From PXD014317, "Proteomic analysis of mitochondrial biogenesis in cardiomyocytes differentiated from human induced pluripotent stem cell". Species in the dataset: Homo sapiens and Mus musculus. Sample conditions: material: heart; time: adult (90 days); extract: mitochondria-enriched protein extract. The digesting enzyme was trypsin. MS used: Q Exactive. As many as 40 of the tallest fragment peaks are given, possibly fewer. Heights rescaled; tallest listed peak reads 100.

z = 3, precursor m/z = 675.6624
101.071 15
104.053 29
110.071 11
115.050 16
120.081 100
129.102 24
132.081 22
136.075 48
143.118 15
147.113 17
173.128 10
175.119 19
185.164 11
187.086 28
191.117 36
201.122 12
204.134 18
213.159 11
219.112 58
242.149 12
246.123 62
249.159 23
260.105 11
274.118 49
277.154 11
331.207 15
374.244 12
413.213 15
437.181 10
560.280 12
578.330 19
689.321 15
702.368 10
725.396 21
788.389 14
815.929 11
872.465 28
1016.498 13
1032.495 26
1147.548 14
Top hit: SWYIQSLMDLVEFHEK
Posterior probability: 99%
Modifications: none; Elemental formula: C94H137N21O27S; Intensity explained: 60%; Bond coverage: 9 of 15; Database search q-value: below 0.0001; Observed mass: 2023.965 Da; Order not shown by the fragments: S1-W2, I4-L7, D9-L10, H14-E15
Ions assigned:
y1 147.113
y3 413.213
y4 560.280
y5 689.321
y6 788.389
y8 1016.498
y9 1147.548
b2 274.118
b3 437.181
y1-H2O 129.102
a2 246.123
int. SL-CO 173.128
int. LV-CO 185.164
int. SL 201.122
int. LV 213.159
int. IQ 242.149
int. YI-CO 249.159
int. YI 277.154
Q immonium 101.071
M immonium 104.053
H immonium 110.071
F immonium 120.081
Y immonium 136.075